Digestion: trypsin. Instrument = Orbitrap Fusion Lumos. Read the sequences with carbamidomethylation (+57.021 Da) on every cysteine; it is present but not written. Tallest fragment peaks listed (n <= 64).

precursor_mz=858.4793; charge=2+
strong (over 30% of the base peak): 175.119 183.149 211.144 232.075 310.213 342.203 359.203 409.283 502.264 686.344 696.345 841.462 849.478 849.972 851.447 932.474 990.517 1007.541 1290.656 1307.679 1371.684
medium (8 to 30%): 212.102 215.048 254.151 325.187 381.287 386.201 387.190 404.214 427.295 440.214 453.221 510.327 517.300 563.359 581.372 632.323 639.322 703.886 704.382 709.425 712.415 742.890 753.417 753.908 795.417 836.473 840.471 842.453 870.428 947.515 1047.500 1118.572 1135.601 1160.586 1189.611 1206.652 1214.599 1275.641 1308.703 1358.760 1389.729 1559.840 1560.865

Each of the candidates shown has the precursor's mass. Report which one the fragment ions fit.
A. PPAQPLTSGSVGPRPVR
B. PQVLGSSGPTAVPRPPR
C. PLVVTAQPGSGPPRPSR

C, peptide PLVVTAQPGSGPPRPSR. Looking at matched b and y ions, we get 2 for A, 2 for B and 14 for C.

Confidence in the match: 0.99
Fragment annotation: y1 = 175.119; y3 = 359.203; y11 = 1135.601; y12 = 1206.652; y13 = 1307.679; y14^2+ = 703.886; y15^2+ = 753.417; b2 = 211.144; b3 = 310.213; b4 = 409.283; b5 = 510.327; b6 = 581.372; b7 = 709.425; b11 = 1007.541; y11-NH3 = 1118.572; y12-NH3 = 1189.611; y13-NH3 = 1290.656; y14-NH3 = 1389.729; b6-H2O = 563.359; b11-NH3 = 990.517; a2 = 183.149; a4 = 381.287; p-H2O^2+ = 849.478; p-NH3^2+ = 849.972; y14^2+ isotope = 704.382